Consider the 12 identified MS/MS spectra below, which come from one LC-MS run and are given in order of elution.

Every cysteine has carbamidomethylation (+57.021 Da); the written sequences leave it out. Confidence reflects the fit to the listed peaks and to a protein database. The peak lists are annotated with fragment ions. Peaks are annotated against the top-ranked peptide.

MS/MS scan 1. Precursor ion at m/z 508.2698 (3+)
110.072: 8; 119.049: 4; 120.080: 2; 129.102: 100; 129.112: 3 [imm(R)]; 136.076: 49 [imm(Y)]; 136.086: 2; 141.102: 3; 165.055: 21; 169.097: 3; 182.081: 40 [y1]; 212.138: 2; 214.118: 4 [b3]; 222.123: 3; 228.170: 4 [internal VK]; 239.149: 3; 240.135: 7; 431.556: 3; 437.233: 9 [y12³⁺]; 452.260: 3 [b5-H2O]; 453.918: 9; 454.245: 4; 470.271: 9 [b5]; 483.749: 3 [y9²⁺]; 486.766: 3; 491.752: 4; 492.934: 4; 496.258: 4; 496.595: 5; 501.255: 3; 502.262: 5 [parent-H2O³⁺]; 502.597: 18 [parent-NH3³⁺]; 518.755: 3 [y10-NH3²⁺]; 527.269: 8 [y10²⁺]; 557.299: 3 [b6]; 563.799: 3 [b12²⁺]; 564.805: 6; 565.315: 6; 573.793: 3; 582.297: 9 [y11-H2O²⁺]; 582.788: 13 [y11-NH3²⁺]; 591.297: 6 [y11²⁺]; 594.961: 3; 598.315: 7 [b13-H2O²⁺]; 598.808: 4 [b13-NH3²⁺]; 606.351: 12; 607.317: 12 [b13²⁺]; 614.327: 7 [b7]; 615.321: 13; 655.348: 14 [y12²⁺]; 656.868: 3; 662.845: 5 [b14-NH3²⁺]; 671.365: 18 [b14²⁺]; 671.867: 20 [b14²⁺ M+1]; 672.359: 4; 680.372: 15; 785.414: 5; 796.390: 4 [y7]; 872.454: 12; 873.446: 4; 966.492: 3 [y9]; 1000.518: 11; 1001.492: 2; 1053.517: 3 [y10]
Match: GGVKQSGLGREGSKY [near certain, 99%]
Elemental formula: C64H107N21O22
Bond coverage: 9 of 14
Organism: Homo sapiens

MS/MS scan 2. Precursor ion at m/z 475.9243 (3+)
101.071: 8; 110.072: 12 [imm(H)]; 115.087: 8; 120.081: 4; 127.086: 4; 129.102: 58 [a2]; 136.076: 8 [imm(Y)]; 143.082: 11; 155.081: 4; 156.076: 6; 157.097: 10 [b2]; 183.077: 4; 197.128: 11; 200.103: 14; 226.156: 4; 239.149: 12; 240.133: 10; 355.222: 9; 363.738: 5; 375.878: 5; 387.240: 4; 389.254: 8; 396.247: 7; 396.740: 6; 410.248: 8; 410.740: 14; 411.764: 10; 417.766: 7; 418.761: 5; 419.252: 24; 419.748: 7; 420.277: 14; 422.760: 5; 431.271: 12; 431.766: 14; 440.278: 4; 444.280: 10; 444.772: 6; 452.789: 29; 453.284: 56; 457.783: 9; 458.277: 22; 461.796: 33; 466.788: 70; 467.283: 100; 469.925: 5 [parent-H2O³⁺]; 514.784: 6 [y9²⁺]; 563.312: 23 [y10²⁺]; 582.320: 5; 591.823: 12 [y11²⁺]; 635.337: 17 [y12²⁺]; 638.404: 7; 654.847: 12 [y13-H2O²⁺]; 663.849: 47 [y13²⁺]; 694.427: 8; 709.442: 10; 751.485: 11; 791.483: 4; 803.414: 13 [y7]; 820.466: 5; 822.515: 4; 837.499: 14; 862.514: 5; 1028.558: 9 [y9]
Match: VGSGPPKGTGLHRY [very likely, 90%]
Elemental formula: C63H100N20O18
Bond coverage: 6 of 13
Organism: Homo sapiens

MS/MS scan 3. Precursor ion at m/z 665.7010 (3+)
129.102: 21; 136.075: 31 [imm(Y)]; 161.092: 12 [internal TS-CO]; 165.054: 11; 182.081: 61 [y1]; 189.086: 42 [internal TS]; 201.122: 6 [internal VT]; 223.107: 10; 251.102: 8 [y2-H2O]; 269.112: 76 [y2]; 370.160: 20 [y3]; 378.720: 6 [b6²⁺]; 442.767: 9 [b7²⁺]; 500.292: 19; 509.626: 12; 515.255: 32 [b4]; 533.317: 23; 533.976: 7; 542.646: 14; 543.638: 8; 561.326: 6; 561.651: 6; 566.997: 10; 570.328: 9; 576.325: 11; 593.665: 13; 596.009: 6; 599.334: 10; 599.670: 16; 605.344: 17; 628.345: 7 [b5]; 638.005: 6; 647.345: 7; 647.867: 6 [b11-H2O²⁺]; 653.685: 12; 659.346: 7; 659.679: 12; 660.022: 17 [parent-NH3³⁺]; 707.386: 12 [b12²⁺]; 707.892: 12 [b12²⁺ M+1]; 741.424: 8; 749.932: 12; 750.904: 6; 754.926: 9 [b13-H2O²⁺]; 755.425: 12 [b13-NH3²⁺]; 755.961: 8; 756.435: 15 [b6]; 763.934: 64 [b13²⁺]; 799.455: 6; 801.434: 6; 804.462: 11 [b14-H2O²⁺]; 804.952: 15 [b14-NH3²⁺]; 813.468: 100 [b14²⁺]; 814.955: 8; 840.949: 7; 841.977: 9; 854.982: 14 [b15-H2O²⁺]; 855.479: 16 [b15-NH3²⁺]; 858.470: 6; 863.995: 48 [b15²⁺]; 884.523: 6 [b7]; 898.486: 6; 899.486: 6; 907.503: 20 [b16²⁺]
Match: DRKDIKKGEKNTIVTSY [near certain, 99%]
Elemental formula: C86H147N25O29
Bond coverage: 9 of 16
Organism: Homo sapiens

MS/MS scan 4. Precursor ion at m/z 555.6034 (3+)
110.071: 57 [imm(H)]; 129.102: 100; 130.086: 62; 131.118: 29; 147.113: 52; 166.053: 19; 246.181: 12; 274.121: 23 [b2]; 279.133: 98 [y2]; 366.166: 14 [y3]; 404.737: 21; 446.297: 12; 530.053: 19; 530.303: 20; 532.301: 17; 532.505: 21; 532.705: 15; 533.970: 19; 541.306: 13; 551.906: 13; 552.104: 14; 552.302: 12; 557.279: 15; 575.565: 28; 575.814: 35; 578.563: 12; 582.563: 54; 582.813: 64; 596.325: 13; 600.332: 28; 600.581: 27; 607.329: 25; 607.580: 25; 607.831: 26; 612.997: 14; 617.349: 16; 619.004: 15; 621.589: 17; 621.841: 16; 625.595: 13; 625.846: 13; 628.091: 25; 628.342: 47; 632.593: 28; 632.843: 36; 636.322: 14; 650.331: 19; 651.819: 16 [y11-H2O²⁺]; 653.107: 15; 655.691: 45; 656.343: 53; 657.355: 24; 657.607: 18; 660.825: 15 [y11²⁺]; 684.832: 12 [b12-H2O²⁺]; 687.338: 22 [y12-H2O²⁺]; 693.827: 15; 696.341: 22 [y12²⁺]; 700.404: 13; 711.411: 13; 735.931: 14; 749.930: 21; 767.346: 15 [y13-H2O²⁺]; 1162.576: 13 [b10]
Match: LCAPNRHLAEHSPY [very likely, 90%]
Elemental formula: C72H109N23O21S
Bond coverage: 5 of 13
Organism: Homo sapiens

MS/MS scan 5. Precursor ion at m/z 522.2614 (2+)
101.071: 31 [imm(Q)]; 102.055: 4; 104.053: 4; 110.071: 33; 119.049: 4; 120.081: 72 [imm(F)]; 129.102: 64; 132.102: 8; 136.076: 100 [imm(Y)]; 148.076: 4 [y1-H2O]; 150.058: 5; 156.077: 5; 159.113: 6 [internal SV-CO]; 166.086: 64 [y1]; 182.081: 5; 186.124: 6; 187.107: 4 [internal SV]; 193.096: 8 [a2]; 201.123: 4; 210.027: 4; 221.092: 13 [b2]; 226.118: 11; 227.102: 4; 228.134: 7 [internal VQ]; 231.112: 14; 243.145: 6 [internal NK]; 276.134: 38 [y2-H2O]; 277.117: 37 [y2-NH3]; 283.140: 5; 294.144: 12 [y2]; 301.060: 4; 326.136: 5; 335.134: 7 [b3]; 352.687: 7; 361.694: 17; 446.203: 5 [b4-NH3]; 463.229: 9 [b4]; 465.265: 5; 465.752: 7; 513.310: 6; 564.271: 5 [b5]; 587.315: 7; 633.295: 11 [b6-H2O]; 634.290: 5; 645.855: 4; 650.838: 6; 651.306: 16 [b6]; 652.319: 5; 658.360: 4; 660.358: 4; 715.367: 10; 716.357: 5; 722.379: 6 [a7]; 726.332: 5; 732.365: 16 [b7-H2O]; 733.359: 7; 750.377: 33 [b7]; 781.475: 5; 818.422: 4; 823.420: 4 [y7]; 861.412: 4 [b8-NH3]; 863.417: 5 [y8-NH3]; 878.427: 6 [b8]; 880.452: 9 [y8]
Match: YGNKTSVQF [near certain, 99%]
Elemental formula: C47H70N12O15
Bond coverage: 8 of 8
Organism: Homo sapiens

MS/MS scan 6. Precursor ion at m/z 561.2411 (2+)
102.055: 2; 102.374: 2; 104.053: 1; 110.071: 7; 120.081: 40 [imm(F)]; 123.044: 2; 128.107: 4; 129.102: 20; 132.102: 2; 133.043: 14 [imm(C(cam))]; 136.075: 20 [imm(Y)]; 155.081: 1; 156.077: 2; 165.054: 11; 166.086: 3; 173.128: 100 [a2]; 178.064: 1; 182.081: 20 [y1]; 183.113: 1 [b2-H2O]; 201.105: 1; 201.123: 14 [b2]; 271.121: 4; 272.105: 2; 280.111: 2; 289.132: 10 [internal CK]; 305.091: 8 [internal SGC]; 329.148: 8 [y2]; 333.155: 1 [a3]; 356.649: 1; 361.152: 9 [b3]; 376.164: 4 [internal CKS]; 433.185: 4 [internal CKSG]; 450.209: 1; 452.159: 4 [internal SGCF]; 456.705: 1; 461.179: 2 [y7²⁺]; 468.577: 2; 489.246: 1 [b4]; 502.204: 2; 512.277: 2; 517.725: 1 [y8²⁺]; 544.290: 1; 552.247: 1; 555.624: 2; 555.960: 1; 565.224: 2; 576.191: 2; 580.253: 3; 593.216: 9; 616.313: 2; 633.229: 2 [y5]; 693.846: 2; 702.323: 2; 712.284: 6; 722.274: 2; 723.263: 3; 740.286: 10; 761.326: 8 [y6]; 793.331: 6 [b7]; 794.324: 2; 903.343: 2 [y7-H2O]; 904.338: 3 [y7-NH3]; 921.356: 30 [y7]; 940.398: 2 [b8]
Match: SICKSGCFY [near certain, 99%]
Elemental formula: C48H72N12O15S2
Bond coverage: 6 of 8
Organism: Homo sapiens

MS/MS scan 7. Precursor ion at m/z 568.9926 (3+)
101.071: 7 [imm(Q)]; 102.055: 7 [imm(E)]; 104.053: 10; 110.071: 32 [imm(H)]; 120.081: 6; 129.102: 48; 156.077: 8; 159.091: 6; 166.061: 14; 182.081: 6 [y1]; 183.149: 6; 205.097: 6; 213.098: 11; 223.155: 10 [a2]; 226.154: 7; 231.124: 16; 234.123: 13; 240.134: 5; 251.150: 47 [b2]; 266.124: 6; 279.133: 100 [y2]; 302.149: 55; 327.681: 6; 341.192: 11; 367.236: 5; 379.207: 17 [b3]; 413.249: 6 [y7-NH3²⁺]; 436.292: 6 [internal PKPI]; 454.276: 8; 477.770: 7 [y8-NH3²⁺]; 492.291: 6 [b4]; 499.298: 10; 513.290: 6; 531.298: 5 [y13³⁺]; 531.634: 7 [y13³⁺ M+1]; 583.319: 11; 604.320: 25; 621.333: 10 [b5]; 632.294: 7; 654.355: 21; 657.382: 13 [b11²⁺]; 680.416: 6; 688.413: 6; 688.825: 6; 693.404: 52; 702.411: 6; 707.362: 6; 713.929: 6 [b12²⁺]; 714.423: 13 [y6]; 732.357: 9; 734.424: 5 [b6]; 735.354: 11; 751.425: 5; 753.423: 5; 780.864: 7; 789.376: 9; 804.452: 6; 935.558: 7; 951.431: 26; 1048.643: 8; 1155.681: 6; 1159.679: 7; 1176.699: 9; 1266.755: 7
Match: LHQIELEKPKPIPY [near certain, 99%]
Elemental formula: C81H129N19O21
Bond coverage: 10 of 13
Organism: Homo sapiens

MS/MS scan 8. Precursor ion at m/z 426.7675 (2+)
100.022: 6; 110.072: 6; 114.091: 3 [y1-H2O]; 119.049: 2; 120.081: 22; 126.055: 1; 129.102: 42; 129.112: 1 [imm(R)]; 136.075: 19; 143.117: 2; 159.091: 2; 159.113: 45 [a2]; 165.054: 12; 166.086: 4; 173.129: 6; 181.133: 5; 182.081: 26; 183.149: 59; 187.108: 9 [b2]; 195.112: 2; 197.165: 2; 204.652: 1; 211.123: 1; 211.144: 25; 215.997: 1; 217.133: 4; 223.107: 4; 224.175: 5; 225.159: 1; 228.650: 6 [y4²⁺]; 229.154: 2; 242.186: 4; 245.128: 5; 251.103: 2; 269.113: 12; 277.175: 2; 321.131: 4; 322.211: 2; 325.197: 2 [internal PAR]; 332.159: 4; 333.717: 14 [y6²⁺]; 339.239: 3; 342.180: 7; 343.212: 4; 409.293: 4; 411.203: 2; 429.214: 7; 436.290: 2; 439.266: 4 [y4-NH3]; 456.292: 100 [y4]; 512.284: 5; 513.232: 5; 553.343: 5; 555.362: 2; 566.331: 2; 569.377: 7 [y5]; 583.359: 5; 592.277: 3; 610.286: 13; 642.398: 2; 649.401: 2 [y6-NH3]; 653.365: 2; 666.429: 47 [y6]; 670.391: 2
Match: SVPLPARL [very likely, 90%]
Elemental formula: C39H69N11O10
Bond coverage: 3 of 7
Organism: Homo sapiens

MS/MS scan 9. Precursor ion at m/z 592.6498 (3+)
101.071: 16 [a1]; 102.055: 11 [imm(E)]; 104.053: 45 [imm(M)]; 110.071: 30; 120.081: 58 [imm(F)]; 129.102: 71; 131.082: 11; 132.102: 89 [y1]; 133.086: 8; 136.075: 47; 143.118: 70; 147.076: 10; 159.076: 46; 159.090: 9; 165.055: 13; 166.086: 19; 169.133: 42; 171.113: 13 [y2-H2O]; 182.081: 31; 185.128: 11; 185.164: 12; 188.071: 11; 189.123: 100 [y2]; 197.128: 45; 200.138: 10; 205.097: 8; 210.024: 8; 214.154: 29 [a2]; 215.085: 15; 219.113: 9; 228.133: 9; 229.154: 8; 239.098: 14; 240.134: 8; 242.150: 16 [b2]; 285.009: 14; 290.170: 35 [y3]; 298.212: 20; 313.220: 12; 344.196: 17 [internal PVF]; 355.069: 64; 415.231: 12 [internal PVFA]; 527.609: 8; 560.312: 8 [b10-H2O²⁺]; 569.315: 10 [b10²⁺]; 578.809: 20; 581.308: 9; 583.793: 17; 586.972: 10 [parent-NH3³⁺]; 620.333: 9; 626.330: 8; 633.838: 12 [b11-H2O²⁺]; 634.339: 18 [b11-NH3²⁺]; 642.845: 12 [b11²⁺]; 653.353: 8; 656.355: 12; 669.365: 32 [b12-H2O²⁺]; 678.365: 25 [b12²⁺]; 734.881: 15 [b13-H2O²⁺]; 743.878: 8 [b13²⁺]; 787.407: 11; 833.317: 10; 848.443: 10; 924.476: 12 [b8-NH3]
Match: QIKGEKEQPVFAMTGL [very likely, 90%]
Elemental formula: C79H130N20O24S
Bond coverage: 7 of 15
Organism: Homo sapiens

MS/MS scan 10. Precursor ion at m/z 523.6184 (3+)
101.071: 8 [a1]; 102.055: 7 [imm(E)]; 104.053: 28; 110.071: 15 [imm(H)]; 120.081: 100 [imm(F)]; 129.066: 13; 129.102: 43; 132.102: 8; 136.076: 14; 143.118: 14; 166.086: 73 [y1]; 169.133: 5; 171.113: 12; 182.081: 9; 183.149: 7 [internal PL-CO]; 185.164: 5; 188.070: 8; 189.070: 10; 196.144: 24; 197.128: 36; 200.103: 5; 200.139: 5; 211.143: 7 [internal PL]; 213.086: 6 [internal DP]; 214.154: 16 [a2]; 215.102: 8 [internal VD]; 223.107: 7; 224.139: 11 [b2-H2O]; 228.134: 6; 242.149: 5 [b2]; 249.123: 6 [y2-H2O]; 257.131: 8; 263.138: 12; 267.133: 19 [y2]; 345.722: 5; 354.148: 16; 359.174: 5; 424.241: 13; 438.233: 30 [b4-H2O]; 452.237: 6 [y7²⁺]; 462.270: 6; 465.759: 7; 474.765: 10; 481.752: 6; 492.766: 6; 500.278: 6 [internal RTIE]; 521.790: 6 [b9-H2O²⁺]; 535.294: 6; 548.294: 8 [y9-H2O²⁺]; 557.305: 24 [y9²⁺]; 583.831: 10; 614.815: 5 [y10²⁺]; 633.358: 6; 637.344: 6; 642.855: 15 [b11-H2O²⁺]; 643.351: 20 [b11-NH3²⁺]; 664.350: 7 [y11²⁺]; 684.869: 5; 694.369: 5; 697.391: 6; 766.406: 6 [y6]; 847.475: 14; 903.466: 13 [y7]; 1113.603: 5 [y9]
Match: QIVDPLHRTIETF [near certain, 99%]
Elemental formula: C71H113N19O21
Bond coverage: 7 of 12
Organism: Homo sapiens

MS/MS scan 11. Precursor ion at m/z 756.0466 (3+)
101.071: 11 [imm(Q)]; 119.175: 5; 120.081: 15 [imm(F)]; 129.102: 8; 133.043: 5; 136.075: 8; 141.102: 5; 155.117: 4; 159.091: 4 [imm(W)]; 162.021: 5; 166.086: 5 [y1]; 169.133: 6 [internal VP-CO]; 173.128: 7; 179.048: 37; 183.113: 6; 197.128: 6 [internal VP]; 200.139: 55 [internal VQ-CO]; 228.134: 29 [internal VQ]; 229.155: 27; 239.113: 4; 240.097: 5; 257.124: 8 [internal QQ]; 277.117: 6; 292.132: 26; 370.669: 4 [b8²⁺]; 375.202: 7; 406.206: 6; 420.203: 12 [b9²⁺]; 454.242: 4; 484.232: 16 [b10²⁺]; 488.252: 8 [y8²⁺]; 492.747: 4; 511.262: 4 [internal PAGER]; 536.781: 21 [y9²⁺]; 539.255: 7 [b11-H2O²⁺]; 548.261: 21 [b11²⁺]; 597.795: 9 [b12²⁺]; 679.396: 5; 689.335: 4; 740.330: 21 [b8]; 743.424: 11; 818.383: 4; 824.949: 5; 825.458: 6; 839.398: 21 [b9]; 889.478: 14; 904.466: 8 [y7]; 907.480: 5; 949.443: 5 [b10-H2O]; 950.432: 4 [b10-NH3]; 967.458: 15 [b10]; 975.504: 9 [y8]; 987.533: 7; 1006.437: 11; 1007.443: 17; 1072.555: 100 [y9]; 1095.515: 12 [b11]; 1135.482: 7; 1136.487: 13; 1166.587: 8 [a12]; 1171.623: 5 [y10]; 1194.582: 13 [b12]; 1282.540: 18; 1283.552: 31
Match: GGERGGPEVQQVPAGERPLWF [very likely, 90%]
Elemental formula: C101H152N30O30
Bond coverage: 8 of 20
Organism: Homo sapiens

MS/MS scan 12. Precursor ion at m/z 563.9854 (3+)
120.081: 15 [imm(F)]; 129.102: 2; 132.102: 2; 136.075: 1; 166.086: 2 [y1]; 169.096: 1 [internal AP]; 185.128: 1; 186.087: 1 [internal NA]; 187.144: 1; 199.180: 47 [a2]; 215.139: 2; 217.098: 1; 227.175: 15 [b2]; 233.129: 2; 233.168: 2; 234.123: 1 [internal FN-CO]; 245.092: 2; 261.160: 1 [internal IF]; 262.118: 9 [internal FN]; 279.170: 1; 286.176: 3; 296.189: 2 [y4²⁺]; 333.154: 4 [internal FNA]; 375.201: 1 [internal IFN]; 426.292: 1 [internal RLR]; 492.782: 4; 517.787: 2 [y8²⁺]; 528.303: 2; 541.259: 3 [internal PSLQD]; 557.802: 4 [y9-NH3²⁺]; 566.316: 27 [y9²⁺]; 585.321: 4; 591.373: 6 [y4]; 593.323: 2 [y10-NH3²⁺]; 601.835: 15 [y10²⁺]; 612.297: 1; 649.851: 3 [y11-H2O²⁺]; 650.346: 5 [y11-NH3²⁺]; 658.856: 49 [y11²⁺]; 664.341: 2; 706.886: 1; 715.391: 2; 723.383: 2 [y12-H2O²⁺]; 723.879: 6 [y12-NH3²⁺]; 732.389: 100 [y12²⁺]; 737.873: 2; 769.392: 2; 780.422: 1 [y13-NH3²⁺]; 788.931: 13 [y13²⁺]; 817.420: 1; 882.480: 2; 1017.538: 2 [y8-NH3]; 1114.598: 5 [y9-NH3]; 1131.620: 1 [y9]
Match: IIFNAPSLQDRLRF [near certain, 99%]
Elemental formula: C78H124N22O20
Bond coverage: 8 of 13
Organism: Homo sapiens

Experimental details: This sample is of Homo sapiens origin. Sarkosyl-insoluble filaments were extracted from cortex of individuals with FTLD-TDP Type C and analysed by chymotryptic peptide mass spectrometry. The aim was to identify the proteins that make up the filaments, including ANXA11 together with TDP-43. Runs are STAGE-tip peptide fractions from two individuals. Proteins were proteolysed with chymotrypsin. The measurements used Q Exactive Plus as the mass spectrometer and HCD for fragmentation.